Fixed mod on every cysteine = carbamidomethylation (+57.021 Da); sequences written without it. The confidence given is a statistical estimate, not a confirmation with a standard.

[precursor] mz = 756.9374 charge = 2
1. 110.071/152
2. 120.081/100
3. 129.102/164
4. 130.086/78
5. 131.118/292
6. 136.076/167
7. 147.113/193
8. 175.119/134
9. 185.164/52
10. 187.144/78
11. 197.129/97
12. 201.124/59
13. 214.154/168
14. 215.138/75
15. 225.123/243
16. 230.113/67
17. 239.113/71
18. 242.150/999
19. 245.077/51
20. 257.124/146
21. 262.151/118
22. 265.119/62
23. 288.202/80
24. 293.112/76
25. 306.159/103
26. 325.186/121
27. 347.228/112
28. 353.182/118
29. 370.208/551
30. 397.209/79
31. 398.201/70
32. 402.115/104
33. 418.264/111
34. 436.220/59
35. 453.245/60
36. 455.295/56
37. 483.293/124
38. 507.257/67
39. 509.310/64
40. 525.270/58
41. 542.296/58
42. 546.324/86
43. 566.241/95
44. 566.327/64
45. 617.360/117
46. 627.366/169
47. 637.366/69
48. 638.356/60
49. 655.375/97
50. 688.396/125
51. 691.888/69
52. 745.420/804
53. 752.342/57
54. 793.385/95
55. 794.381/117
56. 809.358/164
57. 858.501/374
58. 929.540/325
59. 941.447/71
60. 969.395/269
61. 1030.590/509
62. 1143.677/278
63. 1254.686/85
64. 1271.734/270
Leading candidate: IQQLTALGAAQATVK (99%)
Molecular formula: C66H117N19O21
Mass error: -4.6 ppm
Share of listed intensity explained: 68%
Bonds covered: 12 of 14
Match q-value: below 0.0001
Protein's organism: Mus musculus
Stretches of unproven order: I1-Q2, T13-V14
Interpreted peaks:
129.102: y1-H2O
130.086: y1-NH3
147.113: y1
187.144: internal LT-CO
197.129: internal LT-H2O
201.124: internal TV
214.154: a2
215.138: internal LT
225.123: b2-NH3
242.150: b2
257.124: internal QQ
347.228: y3
353.182: b3-NH3
370.208: b3
418.264: y4
455.295: a4
483.293: b4
546.324: y5
566.327: b5-H2O
617.360: y6
627.366: y13-H2O++
637.366: b6-H2O
638.356: b6-NH3
655.375: b6
688.396: y7
691.888: y14-NH3++
745.420: y8
858.501: y9
929.540: y10
1030.590: y11
1143.677: y12
1271.734: y13

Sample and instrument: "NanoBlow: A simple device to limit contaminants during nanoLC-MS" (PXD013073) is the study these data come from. The sample was prepared from Mus musculus. Conditions of this sample: material: brain tryptic digest; dose: 100 ng peptide injected. Peptides were produced with trypsin as the protease. Setup: Q Exactive, HCD.